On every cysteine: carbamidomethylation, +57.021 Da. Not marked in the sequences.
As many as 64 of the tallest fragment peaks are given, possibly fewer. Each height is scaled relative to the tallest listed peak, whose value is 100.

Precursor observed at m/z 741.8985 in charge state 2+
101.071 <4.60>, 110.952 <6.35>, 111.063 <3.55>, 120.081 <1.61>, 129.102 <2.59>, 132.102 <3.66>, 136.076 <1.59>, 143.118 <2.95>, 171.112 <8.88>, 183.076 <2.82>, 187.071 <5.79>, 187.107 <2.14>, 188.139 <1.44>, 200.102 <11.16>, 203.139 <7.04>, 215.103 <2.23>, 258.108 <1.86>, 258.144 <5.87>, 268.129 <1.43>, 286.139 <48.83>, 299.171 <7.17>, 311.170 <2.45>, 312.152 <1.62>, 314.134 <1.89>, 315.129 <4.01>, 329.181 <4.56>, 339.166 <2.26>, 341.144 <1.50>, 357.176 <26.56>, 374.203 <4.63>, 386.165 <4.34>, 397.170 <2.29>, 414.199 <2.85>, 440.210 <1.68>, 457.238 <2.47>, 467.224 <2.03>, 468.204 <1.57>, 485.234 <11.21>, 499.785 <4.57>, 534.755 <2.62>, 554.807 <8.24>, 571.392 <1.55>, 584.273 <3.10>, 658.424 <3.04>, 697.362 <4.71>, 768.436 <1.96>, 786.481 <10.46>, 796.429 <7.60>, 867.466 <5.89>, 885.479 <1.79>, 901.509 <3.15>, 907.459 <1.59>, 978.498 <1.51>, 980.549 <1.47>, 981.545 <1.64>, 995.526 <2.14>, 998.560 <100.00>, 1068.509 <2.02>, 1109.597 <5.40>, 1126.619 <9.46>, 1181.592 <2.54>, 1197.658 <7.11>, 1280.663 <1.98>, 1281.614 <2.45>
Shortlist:
1. ADVAQPDQSRIVAL [99%]
Modified residues: none
Elemental formula: C63H107N19O22
Precursor error: -0.9 ppm
Protein match: RNA 2'-O-methyltransferase FBLL1 (FBLL1, A6NHQ2)
Position in protein: 247-260
Measured neutral mass: 1481.782 Da
Order not shown by the fragments: A1-D2
Peak labels: immonium Q at 101.071, y1 at 132.102, internal VA-CO at 143.118, internal VA at 171.112, b2 at 187.071, internal DV-CO at 187.107, internal AQ at 200.102, y2 at 203.139, internal DV at 215.103, a3 at 258.144, b3-H2O at 268.129, b3 at 286.139, internal VAQ at 299.171, a4 at 329.181, b4-H2O at 339.166, internal QPD at 341.144, b4 at 357.176, internal DVAQ at 414.199, a5 at 457.238, b5-H2O at 467.224, b5-NH3 at 468.204, b5 at 485.234, y9 2+ at 499.785, b10 2+ at 534.755, y10-H2O 2+ at 554.807, y5 at 571.392, y6 at 658.424, internal PDQSRI at 697.362, y7 at 786.481, y8 at 901.509, y9-H2O at 980.549, y9-H2O isotope at 981.545, y9 at 998.560, b10 at 1068.509, y10-NH3 at 1109.597, y10 at 1126.619, b11 at 1181.592, y11 at 1197.658, b12 at 1280.663

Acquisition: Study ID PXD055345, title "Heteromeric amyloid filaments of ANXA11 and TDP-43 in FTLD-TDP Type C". Organism(s): Homo sapiens. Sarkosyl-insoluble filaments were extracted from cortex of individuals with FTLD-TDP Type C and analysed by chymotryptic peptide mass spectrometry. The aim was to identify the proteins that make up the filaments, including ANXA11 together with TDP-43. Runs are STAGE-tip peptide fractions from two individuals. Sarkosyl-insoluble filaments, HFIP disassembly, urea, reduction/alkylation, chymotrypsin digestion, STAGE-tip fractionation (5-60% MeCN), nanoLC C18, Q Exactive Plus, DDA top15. Conditions of this sample: material: prefrontal cortex, sarkosyl-insoluble filament extract; clinical group: FTLD-TDP type C; extract: sarkosyl-insoluble, chymotrypsin digest; fraction: 2. For digestion, chymotrypsin was used. Mass spectrometer: Q Exactive Plus. Fragmentation method: HCD.